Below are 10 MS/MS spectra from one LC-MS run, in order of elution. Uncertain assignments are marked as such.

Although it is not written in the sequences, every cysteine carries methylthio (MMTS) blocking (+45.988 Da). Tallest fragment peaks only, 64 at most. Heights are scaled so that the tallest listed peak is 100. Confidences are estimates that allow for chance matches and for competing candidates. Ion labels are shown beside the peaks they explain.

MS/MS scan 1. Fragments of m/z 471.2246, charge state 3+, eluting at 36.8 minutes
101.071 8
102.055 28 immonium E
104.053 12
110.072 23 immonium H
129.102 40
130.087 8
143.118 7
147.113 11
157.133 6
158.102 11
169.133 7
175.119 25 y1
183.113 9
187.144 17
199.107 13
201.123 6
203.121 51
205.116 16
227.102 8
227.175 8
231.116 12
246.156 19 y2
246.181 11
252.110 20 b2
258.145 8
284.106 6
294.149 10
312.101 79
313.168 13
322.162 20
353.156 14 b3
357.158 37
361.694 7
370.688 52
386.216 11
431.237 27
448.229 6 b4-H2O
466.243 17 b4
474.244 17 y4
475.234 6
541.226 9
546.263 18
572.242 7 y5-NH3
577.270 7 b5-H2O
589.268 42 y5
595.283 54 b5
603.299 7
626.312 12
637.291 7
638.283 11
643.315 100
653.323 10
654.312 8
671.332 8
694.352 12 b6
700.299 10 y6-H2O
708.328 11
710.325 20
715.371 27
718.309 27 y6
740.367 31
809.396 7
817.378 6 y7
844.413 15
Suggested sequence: HNTLEVEN(deam)NNAR
Confidence: 0.80
Alternatives: HNTLEVENNN(deam)AR, probability 0.10; HNTLEVENN(deam)NAR, probability 0.05
The fragments leave the site open.

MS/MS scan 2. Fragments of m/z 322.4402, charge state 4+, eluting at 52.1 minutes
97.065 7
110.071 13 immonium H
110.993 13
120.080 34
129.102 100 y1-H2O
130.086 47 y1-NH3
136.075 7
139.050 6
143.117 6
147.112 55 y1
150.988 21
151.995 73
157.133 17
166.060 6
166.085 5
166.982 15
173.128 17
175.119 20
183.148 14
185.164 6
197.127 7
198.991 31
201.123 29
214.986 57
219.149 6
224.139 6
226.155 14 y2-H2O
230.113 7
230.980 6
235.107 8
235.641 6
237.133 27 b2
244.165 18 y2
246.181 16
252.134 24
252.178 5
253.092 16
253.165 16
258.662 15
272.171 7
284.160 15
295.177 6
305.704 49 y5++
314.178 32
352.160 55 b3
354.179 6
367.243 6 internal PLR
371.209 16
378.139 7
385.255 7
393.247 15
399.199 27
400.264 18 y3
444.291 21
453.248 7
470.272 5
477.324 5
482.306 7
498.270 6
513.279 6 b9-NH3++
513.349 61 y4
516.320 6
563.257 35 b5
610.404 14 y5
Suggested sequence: VHDPNIPLRPK selected as M+1
Confidence: 0.99
Alternatives: none close
Elemental formula: C58H96N18O15; Explained intensity: 42%

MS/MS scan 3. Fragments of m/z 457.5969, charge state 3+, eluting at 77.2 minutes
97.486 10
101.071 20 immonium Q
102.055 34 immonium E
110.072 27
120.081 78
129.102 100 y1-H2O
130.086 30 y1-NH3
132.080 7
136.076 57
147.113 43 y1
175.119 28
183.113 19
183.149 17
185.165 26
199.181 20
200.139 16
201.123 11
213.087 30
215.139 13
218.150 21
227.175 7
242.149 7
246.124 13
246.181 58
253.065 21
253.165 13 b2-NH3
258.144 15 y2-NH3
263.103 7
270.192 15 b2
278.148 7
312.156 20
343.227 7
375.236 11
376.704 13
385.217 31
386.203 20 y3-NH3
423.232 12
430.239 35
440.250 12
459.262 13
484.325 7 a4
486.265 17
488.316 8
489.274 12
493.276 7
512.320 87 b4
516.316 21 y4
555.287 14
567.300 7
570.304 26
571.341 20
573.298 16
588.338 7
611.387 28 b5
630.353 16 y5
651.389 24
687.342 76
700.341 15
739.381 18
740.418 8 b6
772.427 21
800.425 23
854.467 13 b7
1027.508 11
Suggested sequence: LRLEVENLQQK selected as M+1
Confidence: 0.95
Alternatives: none close
Elemental formula: C59H104N18O19; Explained intensity: 32%
Further peaks fit a co-eluting peptide: RVETSNILPDVK (3+), giving y2 at 246.181 | b3 at 385.217 | b4 at 486.265 | y5 at 571.341 | b5 at 573.298 | b6 at 687.342 | b7 at 800.425

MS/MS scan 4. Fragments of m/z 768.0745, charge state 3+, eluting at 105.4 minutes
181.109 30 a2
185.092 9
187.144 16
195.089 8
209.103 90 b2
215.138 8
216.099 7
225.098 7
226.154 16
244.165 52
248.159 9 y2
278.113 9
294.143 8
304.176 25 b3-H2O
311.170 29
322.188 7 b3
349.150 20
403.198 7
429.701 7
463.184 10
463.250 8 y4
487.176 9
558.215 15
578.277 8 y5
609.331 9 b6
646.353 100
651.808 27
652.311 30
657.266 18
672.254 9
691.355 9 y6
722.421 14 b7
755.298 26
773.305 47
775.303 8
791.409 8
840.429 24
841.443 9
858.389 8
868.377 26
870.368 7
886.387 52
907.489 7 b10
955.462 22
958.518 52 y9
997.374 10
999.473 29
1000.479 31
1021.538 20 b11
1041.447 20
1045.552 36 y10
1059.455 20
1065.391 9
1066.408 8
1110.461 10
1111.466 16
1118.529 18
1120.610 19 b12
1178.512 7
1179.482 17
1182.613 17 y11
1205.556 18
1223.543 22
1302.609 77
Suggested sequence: HALSSLLGGANVHSPAVLN(deam)NTTK
Confidence: 0.95
Alternatives: none close
Elemental formula: C99H164N30O33; Precursor mass error: -2.6 ppm; Explained intensity: 27%

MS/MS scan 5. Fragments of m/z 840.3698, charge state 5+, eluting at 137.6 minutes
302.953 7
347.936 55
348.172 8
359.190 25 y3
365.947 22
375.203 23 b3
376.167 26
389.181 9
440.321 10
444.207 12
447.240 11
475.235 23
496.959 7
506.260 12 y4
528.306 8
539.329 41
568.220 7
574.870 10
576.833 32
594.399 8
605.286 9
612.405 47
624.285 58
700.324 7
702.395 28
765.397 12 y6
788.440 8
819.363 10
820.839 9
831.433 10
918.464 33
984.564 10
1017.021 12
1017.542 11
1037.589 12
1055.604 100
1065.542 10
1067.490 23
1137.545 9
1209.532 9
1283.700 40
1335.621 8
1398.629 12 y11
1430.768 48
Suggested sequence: FQVLSEQALVEHSDSMYEYGHMSEPEYEDMKFPDK selected as M+2
Confidence: 0.45
Alternatives: FQVLSEQ(deam)ALVEHSDSMYEYGHMSEPEYEDMKFPDK selected as M+1, probability 0.15
Deamidation and a 13C precursor both add about 1 Da.

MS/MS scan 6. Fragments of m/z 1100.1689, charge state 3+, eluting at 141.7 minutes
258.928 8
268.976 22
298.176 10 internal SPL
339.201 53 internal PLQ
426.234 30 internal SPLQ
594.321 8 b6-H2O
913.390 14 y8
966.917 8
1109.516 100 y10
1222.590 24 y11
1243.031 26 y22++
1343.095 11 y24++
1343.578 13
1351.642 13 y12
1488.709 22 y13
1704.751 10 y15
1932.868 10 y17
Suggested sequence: SVSPLQSITSCNTPMSEHELPVSSSNSFER selected as M+2
Confidence: 0.90
Alternatives: none close
Elemental formula: C136H218N38O51S3; Explained intensity: 87%

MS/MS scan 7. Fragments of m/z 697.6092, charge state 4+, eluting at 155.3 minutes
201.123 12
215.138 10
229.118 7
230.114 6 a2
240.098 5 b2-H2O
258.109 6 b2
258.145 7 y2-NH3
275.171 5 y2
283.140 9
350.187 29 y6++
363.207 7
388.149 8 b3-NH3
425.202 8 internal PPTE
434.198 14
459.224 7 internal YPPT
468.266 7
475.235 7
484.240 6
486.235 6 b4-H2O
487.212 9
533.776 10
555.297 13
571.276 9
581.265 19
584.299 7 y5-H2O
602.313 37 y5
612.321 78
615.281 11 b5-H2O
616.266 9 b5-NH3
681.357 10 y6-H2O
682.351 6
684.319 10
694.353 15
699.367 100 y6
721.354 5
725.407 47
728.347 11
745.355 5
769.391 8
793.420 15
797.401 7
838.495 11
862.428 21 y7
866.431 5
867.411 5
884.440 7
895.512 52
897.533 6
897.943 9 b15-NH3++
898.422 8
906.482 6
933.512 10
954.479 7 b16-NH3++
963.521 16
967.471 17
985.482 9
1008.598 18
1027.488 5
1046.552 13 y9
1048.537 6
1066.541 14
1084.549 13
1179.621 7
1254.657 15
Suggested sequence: QEFVEIKDIVDHTWALYPPTEQK selected as M+1
Confidence: 0.90
Alternatives: none close
Elemental formula: C129H192N30O39; Explained intensity: 35%

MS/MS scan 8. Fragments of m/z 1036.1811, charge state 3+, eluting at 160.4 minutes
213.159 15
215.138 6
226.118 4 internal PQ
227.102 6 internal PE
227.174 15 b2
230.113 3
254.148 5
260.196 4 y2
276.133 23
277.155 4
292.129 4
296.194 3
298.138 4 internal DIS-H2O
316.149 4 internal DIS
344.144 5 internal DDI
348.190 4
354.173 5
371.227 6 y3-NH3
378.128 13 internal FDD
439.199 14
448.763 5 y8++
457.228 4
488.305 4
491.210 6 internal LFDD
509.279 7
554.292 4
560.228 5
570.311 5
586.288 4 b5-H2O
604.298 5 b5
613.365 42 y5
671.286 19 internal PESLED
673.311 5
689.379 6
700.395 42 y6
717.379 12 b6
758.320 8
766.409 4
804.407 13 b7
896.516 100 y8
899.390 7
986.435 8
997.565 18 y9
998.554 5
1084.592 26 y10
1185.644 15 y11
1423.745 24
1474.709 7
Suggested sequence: LLFDDISPESLEDIDSMTSTPVSPQQLK selected as M+1
Confidence: 0.90
Alternatives: none close
Elemental formula: C135H217N31O50S; Explained intensity: 66%

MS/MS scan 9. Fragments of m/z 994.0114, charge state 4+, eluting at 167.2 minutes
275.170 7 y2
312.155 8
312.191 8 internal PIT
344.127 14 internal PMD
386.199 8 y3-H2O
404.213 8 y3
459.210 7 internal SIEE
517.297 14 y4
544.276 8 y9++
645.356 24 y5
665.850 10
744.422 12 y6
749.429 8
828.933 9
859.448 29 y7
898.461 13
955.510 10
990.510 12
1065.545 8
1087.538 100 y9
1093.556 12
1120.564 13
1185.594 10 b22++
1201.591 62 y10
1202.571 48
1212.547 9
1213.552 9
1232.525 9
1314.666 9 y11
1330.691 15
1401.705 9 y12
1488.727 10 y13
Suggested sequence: IAPITSDEN(deam)LHLPLPLDASIEEISSLNPMDVQLEQK selected as M+2
Confidence: 0.80
Alternatives: IAPITSDENLHLPLPLDASIEEISSLNPMDVQLEQK selected as M+3, probability 0.10
Deamidation and a 13C precursor both add about 1 Da.

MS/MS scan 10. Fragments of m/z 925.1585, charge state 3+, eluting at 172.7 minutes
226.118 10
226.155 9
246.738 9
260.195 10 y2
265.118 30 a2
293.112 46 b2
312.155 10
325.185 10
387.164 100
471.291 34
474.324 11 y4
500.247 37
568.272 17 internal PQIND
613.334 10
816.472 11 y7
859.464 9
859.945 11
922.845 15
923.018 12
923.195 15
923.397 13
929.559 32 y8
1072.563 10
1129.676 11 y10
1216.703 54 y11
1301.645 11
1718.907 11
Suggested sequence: EYLPQINDIDNQISSLLNEVTIIK selected as M+1
Confidence: 0.55
Alternatives: EYLPQINDIDN(deam)QISSLLNEVTIIK, probability 0.15; EYLPQIN(deam)DIDNQISSLLNEVTIIK, probability 0.15
Deamidation and a 13C precursor both add about 1 Da.

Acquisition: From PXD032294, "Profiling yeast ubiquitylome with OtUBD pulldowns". This sample is of Saccharomyces cerevisiae origin. Yeast grown in YPD to mid-log phase and lysed by cryogrinding with NEM. Lysate was native or urea-denatured, then pulled down with OtUBD or control resin and eluted with glycine pH 2.5. Proteins were MMTS-alkylated, trypsin-digested and analysed by LC-MS/MS on a Q Exactive. The sample: material: whole cell lysate, affinity pulldown eluate; medium: YPD; time: mid-exponential phase. Digest: trypsin. Tandem mass spectra were obtained on Q Exactive.